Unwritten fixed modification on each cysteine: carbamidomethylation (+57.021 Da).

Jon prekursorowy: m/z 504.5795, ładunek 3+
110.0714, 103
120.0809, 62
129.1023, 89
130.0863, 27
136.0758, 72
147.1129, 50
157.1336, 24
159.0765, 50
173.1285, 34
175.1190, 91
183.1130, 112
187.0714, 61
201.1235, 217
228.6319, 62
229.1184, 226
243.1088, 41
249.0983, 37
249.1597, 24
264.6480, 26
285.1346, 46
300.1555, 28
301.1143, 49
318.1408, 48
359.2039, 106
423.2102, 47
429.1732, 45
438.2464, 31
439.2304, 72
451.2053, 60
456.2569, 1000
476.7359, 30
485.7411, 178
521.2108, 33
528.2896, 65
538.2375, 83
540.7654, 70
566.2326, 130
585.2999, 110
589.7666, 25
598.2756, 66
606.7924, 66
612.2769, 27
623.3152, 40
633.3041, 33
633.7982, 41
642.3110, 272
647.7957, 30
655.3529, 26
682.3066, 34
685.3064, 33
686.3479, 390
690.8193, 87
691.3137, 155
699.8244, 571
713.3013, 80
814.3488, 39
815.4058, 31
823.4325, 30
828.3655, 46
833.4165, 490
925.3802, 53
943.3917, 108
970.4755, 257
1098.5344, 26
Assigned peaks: 175.1190 (y1 +R), 359.2039 (y3 +PS), 456.2569 (y4 +P), 228.6319 (y4 2+), 585.2999 (y5 +E), 686.3479 (y6 +T), 833.4165 (y7 +F), 970.4755 (y8 +H), 485.7411 (y8 2+), 1098.5344 (y9 +Q), 606.7924 (y10 2+ +N), 642.3110 (y11 2+ +A), 699.8244 (y12 2+ +D), 229.1184 (b2 +ID), 300.1555 (b3 +A), 438.2464 (y4-H2O), 439.2304 (y4-NH3), 815.4058 (y7-H2O), 476.7359 (y8-H2O 2+), 540.7654 (y9-H2O 2+), 598.2756 (y10-NH3 2+), 633.3041 (y11-H2O 2+), 633.7982 (y11-NH3 2+), 690.8193 (y12-H2O 2+), 691.3137 (y12-NH3 2+), 201.1235 (a2), 159.0765 (int. DA-CO), 187.0714 (int. DA), 243.1088 (int. NQ), 285.1346 (int. HF), 301.1143 (int. DAN), 429.1732 (int. DANQ), 451.2053 (int. ANQH), 110.0714 (imm(H)), 120.0809 (imm(F))
Proposed sequence: IDANQHFTEPPSR
Conf.: 0.70
Also possible: LDANQHFTEPPSR - 0.30
Neutral mass: 1510.717 Da

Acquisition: Organisms in this study: Sulfurospirillum multivorans and Sulfurospirillum cavolei NBRC 109482. Sample conditions: material: cells; extract: crude extract, short SDS gel cleanup. Cleaved with trypsin. The instrument in this experiment was Orbitrap Fusion; ions were fragmented by HCD.